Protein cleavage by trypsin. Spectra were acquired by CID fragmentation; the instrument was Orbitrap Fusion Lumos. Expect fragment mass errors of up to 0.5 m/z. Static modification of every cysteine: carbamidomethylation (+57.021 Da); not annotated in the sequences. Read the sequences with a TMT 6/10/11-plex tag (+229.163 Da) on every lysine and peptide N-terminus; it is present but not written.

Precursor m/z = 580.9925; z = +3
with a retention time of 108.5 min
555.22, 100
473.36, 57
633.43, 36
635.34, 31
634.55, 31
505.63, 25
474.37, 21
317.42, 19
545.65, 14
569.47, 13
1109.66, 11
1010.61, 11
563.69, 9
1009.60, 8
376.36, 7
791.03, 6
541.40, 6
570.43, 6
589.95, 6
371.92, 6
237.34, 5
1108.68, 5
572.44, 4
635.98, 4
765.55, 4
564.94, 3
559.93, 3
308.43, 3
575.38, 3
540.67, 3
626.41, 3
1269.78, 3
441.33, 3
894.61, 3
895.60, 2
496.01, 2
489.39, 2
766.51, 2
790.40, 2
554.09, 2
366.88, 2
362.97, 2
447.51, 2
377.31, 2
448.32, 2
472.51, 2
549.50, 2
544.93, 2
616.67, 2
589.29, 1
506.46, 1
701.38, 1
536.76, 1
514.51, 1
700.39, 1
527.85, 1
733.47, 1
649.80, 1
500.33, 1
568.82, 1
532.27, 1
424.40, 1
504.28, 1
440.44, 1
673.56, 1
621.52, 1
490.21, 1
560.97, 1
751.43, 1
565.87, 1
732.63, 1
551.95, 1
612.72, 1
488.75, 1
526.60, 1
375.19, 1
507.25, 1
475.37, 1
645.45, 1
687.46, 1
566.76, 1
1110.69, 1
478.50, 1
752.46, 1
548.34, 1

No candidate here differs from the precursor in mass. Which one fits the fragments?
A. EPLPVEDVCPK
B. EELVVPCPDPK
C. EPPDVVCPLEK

Answer: A
In terms of matched b and y ions, the counts are 14 for A, 6 for B and 2 for C.

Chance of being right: 0.98
Labelled peaks: 376.36 [y1 +K]; 473.36 [y2 +P]; 237.34 [y2++]; 633.43 [y3 +C]; 317.42 [y3++]; 569.47 [b3 +EPL]; 765.55 [b5 +PV]; 894.61 [b6 +E]; 1009.60 [b7 +D]; 505.63 [b7++]; 1108.68 [b8 +V]; 555.22 [b8++]; 541.40 [a3]; 377.31 [y1 isotope]; 474.37 [y2 isotope]; 570.43 [b3 isotope]; 766.51 [b5 isotope]